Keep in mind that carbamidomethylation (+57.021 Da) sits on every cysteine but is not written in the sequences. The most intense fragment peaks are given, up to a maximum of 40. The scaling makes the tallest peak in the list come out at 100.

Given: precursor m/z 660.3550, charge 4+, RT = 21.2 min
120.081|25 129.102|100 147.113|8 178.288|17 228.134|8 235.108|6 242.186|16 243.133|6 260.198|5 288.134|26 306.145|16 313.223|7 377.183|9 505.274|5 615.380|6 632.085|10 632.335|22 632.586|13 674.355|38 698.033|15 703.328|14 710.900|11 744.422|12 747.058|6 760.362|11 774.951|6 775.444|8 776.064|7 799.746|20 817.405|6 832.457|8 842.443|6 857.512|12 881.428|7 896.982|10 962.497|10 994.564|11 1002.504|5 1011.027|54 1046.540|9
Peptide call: LKASFAPMEDKLNQAHLEVQQLK 0.99
Formula: C117H192N32O35S | Calculated monoisotopic mass: 2637.3949 Da | Error: -1.5 ppm | Explained intensity: 86% | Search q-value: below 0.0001
Peak labels: 120.08 imm(F), 129.10 y1-H2O, 147.11 y1, 228.13 internal LN, 235.11 internal SF, 242.19 b2, 243.13 internal LE, 260.20 y2, 288.13 internal ASF-H2O, 306.15 internal ASF, 313.22 b3, 377.18 internal ASFA, 615.38 y5, 632.09 y22^4, 632.34 b17^3, 674.36 y17^3, 698.03 y18^3, 710.90 y12^2, 744.42 y6, 747.06 y19^3, 774.95 y13^2, 776.06 y20^3, 799.75 y21^3, 832.46 y14^2, 842.44 y22^3, 857.51 y7, 896.98 y15^2, 962.50 y16^2, 994.56 y8, 1002.50 y17-NH3^2, 1011.03 y17^2, 1046.54 y18^2

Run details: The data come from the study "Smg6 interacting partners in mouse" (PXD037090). The origin of the sample is Mus musculus. The peptides come from proteins digested with trypsin. Mass spectrometer: LTQ Orbitrap Elite. Fragmentation method: HCD.